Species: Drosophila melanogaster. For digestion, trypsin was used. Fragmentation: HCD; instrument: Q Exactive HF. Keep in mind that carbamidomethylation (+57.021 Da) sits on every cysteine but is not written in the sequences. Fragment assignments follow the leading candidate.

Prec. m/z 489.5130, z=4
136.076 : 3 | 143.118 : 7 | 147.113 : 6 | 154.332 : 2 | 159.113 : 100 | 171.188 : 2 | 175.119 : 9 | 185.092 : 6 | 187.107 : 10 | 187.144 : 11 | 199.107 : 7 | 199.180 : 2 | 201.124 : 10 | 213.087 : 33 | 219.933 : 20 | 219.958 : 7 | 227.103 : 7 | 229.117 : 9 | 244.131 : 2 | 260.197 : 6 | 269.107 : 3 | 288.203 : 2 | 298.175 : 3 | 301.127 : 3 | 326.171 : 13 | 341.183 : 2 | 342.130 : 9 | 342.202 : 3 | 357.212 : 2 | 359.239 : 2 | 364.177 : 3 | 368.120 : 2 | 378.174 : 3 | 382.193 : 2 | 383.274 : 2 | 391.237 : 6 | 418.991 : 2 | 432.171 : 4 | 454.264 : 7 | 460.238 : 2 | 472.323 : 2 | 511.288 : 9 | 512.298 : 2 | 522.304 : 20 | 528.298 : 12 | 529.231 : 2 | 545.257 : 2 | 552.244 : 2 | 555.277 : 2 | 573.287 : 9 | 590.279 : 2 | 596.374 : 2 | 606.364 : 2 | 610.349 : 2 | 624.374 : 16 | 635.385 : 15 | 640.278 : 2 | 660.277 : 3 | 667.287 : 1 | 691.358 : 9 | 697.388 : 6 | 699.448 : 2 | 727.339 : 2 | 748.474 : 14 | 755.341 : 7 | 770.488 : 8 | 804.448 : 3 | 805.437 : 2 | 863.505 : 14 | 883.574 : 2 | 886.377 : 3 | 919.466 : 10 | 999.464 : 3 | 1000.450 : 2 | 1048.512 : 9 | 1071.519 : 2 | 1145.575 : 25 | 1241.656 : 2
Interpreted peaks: imm(Y) (136.08), y1 (147.11), a2 (159.11), int(PD-CO) (185.09), b2 (187.11), int(PE-CO) (199.11), int(DI-CO) (201.12), int(PD) (213.09), int(PE) (227.10), int(DI) (229.12), b3 (244.13), y2 (260.20), int(HM) (269.11), int(YH) (301.13), int(PDI) (326.17), int(KPD) (341.18), int(PED) (342.13), b4 (357.21), int(HMI) (382.19), y3 (391.24), int(YHM) (432.17), b9++ (454.26), y7++ (460.24), y4 (528.30), int(LYHM) (545.26), y9++ (573.29), y5 (691.36), b7 (697.39), int(PEDLYH) (755.34), y6 (804.45), y7 (919.47), y8 (1048.51), y9 (1145.58)
Proposed sequence: SVGLKPDIPEDLYHMIK 99%
Molecular formula: C89H143N21O26S
Error: -0.3 ppm
Explained intensity: 61%
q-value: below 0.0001
Protein match: Small ribosomal subunit protein uS15 (RpS13, Q03334)
Residues: 77-93
Organism: Drosophila melanogaster
Measured neutral mass: 1954.023 Da
Order not fixed by the main ion series: S1-V2, K5-D7